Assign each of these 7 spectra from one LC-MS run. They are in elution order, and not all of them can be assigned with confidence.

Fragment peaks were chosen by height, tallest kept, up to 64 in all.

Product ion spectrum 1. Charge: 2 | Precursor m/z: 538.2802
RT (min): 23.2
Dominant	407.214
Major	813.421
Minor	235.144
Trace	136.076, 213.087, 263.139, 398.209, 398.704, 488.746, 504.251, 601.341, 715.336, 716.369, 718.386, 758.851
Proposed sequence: VYPDGNGVVR
ID confidence: 0.90
Modifications: none
Backbone bonds with an ion: 4 of 9
Neutral mass: 1074.546 Da
Annotated peaks: 407.214 = y8 2+, 813.421 = y8, 235.144 = a2, 263.139 = b2, 136.076 = imm(Y), 488.746 = y9 2+, 601.341 = y6, 716.369 = y7, 398.209 = y8-H2O 2+, 398.704 = y8-NH3 2+, 213.087 = int(PD)

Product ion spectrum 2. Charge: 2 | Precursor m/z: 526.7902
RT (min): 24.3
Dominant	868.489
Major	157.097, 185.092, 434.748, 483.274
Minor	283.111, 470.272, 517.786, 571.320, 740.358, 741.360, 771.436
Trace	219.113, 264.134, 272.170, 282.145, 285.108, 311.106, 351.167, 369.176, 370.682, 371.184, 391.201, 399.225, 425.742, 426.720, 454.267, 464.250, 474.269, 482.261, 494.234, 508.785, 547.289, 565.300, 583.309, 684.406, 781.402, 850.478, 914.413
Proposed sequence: SPPSLTPTPR
ID confidence: 0.99
Modifications: none
Backbone bonds with an ion: 7 of 9
Neutral mass: 1051.566 Da
Annotated peaks: 868.489 = y8, 483.274 = y9 2+, 157.097 = a2, 185.092 = b2, 434.748 = y8 2+, 571.320 = y5, 470.272 = y4, 771.436 = y7, 517.786 = p-H2O 2+, 684.406 = y6, 482.261 = b5, 464.250 = b5-H2O, 282.145 = b3, 583.309 = b6, 425.742 = y8-H2O 2+, 369.176 = b4, 850.478 = y8-H2O, 565.300 = b6-H2O, 781.402 = b8, 264.134 = b3-H2O, 474.269 = y9-H2O 2+, 399.225 = int(PSLT), 351.167 = b4-H2O, 272.170 = y2, 454.267 = a5

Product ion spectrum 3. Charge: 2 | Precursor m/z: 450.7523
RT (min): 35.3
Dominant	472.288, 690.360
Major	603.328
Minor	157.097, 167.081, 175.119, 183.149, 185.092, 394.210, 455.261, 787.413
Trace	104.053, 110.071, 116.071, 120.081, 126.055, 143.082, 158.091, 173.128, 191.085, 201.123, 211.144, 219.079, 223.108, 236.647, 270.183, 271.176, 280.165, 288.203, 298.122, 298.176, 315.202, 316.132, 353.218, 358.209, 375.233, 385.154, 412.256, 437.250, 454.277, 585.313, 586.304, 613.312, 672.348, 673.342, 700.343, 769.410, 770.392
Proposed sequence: LPSMPSIR
ID confidence: 0.99
Modifications: none
Backbone bonds with an ion: 7 of 7
Neutral mass: 899.490 Da
Annotated peaks: 690.360 = y6, 472.288 = y4, 603.328 = y5, 185.092 = int(PS), 787.413 = y7, 455.261 = y4-NH3, 175.119 = y1, 167.081 = int(PS-H2O), 157.097 = int(PS-CO), 394.210 = y7 2+, 183.149 = a2, 298.176 = b3, 298.122 = int(PSM-H2O), 211.144 = b2, 280.165 = b3-H2O, 236.647 = y4 2+, 672.348 = y6-H2O, 316.132 = int(PSM), 375.233 = y3, 201.123 = int(SI), 271.176 = y2-NH3, 104.053 = imm(M), 454.277 = y4-H2O, 586.304 = y5-NH3, 191.085 = int(SM-CO), 288.203 = y2, 358.209 = y3-NH3, 158.091 = y1-NH3, 769.410 = y7-H2O, 770.392 = y7-NH3, 173.128 = int(SI-CO), 585.313 = y5-H2O, 270.183 = a3, 219.079 = int(SM)

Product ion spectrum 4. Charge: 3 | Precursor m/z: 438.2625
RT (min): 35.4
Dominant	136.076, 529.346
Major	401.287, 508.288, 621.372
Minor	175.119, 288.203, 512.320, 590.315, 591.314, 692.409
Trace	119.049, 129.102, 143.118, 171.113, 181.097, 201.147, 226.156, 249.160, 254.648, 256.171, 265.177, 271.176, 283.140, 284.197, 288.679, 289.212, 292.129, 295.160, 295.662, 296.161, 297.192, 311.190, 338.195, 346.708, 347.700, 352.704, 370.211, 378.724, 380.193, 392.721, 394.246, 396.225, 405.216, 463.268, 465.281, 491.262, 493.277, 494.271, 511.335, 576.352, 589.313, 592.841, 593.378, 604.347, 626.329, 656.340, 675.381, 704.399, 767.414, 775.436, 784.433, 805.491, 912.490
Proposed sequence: KPPANLYQIIR
ID confidence: 0.99
Modifications: none
Backbone bonds with an ion: 9 of 10
Neutral mass: 1311.766 Da
Annotated peaks: 529.346 = y4, 136.076 = imm(Y), 621.372 = b6, 401.287 = y3, 508.288 = b5, 692.409 = y5, 512.320 = y4-NH3, 288.203 = y2, 175.119 = y1, 784.433 = b7, 491.262 = b5-NH3, 493.277 = int(PPANL), 604.347 = b6-NH3, 511.335 = y4-H2O, 311.190 = b6 2+, 593.378 = a6, 912.490 = b8, 380.193 = int(PPAN), 271.176 = y2-NH3, 346.708 = y5 2+, 292.129 = int(YQ), 394.246 = b4, 675.381 = y5-NH3, 226.156 = b2, 283.140 = int(PAN), 254.648 = b5 2+, 592.841 = y10 2+, 767.414 = b7-NH3, 656.340 = int(PPANLY), 396.225 = int(PANL), 338.195 = y5-NH3 2+, 392.721 = b7 2+, 805.491 = y6, 405.216 = int(LYQ), 201.147 = y3 2+, 265.177 = y4 2+

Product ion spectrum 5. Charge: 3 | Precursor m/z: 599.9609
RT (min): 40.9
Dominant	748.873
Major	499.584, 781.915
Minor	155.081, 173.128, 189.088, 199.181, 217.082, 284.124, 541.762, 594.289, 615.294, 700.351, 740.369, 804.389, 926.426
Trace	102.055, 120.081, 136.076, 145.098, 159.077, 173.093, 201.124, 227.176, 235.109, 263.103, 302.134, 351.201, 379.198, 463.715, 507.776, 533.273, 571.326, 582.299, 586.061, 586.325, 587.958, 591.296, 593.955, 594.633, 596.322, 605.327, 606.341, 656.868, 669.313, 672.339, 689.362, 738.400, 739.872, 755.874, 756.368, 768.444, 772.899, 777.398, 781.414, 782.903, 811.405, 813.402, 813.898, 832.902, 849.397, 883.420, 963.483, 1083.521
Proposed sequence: ATEPGLFGVWAHNGEGR
ID confidence: 0.90
Modifications: none
Backbone bonds with an ion: 7 of 16
Neutral mass: 1796.861 Da
Annotated peaks: 748.873 = y14 2+, 499.584 = y14 3+, 615.294 = y11 2+, 541.762 = y10 2+, 155.081 = b2-H2O, 284.124 = b3-H2O, 700.351 = y13 2+, 804.389 = y15-H2O 2+, 740.369 = y14-NH3 2+, 594.289 = p-NH3 3+, 926.426 = y8, 102.055 = imm(E), 173.093 = b2, 813.898 = y15 2+ M+1, 739.872 = y14-H2O 2+, 669.313 = y6, 813.402 = y15 2+, 120.081 = imm(F), 571.326 = int(PGLFGV), 463.715 = y8 2+, 145.098 = a2, 593.955 = p-H2O 3+, 302.134 = b3

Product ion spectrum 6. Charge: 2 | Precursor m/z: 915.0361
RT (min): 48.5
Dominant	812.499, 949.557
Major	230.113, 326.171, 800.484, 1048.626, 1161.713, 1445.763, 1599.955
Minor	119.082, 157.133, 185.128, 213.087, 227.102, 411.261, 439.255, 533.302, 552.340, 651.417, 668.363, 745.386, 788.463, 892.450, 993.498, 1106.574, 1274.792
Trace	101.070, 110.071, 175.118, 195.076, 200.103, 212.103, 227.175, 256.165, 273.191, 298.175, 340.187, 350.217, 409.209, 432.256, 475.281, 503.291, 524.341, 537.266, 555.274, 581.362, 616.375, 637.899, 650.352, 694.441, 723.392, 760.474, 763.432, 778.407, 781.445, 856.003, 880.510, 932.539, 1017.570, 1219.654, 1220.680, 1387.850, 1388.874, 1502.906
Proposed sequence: TQPDLILVHPVLALSGR
ID confidence: 0.99
Modifications: none
Backbone bonds with an ion: 12 of 16
Neutral mass: 1828.058 Da
Annotated peaks: 949.557 = y9, 812.499 = y8, 800.484 = y15 2+, 1161.713 = y11, 1048.626 = y10, 326.171 = int(PDL), 230.113 = b2, 1599.955 = y15, 439.255 = int(PDLI), 1274.792 = y12, 552.340 = int(PDLIL), 213.087 = b2-NH3, 668.363 = b6, 694.441 = y13 2+, 555.274 = b5, 581.362 = y11 2+, 650.352 = b6-H2O, 1017.570 = b9, 475.281 = y9 2+, 763.432 = b7-H2O, 856.003 = y16-NH3 2+, 781.445 = b7, 503.291 = y5, 537.266 = b5-H2O, 637.899 = y12 2+, 175.118 = y1, 101.070 = imm(Q), 616.375 = y6, 432.256 = y4, 1502.906 = y14, 110.071 = imm(H), 880.510 = b8, 350.217 = int(LVH), 212.103 = b2-H2O, 227.175 = int(LI), 932.539 = y9-NH3
Likely co-fragmented peptide: AIAQPQLLTFPDSLASR (2+), giving 185.128 = b2, 256.165 = b3, 533.302 = y5, 745.386 = y7, 892.450 = y8, 993.498 = y9

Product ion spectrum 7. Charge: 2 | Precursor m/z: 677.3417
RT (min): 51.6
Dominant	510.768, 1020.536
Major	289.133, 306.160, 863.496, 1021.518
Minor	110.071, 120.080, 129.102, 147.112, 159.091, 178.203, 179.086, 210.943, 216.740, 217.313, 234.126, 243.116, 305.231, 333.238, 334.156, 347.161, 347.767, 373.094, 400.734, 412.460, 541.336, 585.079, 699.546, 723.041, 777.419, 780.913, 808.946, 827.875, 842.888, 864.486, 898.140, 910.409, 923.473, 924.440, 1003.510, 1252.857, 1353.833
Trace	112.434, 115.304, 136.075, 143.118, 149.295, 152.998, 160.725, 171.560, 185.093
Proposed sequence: WFPSC[+57.0215]QFLLR
ID confidence: 0.60
Neutral mass: 1352.669 Da
Annotated peaks: 1020.536 = y8, 510.768 = y8 2+, 306.160 = a2, 923.473 = y7, 159.091 = imm(W), 334.156 = b2, 1003.510 = y8-NH3, 120.080 = imm(F)

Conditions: Fragmentation mode: HCD. Sample: chemically synthesised peptides.